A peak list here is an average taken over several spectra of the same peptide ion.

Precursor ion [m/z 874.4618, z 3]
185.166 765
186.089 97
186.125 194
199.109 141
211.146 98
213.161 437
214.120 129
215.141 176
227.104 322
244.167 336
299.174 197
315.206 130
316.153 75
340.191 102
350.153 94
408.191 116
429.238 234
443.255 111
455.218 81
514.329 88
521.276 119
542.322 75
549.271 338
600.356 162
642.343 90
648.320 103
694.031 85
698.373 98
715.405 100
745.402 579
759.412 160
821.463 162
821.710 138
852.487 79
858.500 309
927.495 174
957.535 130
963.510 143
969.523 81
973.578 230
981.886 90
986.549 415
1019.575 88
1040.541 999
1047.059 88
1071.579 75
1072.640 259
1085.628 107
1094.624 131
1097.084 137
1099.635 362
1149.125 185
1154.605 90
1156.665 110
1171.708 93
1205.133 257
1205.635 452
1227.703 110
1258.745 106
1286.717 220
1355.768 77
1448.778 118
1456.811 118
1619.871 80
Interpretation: LVTDLPESFYTQAAKEISLAEAPK (confidence 99%)
Molecular formula: C119H189N27O39
Explained peaks: 244.17 -> y2; 315.21 -> y3; 715.41 -> y7; 957.54 -> y9; 1085.63 -> y10; 1156.67 -> y11; 1227.70 -> y12; 1355.77 -> y13; 1456.81 -> y14; 1619.87 -> y15; 927.50 -> y17^2+; 1040.54 -> y19^2+; 1097.08 -> y20^2+; 1154.61 -> y21^2+; 1205.13 -> y22^2+; 213.16 -> b2; 429.24 -> b4; 542.32 -> b5; 698.37 -> y7-NH3; 185.17 -> a2; 514.33 -> a5; 316.15 -> int. VTD; 340.19 -> int. LPE; 443.26 -> int. EISL; 455.22 -> int. DLPE; 1205.64 -> y22^2+ iso1

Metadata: Species of origin: Escherichia coli. Fragment ions were generated by HCD.